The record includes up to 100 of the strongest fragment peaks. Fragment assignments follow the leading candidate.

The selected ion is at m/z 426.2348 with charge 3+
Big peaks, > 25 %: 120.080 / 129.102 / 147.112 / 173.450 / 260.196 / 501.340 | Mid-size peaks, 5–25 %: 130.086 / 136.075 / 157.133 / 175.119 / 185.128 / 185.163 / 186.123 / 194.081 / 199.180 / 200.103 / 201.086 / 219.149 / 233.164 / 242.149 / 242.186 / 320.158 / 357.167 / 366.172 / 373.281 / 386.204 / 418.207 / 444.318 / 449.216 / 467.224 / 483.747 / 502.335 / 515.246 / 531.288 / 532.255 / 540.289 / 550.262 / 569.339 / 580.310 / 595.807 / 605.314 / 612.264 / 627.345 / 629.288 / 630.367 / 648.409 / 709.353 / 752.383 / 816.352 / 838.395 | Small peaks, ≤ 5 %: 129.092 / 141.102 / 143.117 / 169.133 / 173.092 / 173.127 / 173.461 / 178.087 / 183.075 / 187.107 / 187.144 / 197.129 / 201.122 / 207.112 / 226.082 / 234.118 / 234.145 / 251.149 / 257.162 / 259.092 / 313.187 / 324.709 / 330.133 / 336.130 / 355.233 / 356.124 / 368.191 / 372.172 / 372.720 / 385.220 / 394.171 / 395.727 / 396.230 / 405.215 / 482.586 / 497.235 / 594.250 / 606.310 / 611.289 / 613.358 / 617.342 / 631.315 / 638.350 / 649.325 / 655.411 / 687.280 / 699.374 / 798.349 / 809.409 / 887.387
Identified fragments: 147.11 is y1+; 260.20 is y2+; 373.28 is y3+; 187.14 is y3++; 444.32 is y4+; 501.34 is y5+; 648.41 is y6+; 324.71 is y6++; 186.12 is b2+; 257.16 is b3+; 386.20 is b4+; 515.25 is b5+; 629.29 is b6+; 129.10 is y1-H2O+; 130.09 is y1-NH3+; 242.19 is y2-H2O+; 120.08 is b3-H2O++; 368.19 is b4-H2O+; 497.24 is b5-H2O+; 612.26 is b6-NH3+; 816.35 is b8-NH3+; 887.39 is b9-NH3+; 242.15 is GAI internal; 355.23 is GAIL internal
Candidate: GKAEENFGAILK
Estimated probability: 99%
Calculated mass: 1275.6823 Da; Precursor error: +0.2 ppm; Share of listed intensity explained: 49%; Protein: Oxidoreductase, aldo/keto reductase family protein (CLOSTASPAR_00441, C0CTZ2); Location: 71-82; Species: [Clostridium] asparagiforme; Residues whose order the peaks leave open: G1-K2

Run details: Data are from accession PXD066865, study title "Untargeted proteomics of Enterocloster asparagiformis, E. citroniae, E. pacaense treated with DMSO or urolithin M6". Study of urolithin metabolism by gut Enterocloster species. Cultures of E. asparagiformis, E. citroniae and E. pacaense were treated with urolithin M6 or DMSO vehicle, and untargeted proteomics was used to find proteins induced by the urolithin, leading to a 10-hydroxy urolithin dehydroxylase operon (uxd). Conditions of this sample: material: cell lysate; treatment: vehicle (DMSO); time: 4 h. Enzyme: trypsin. MS/MS acquired on Orbitrap Fusion.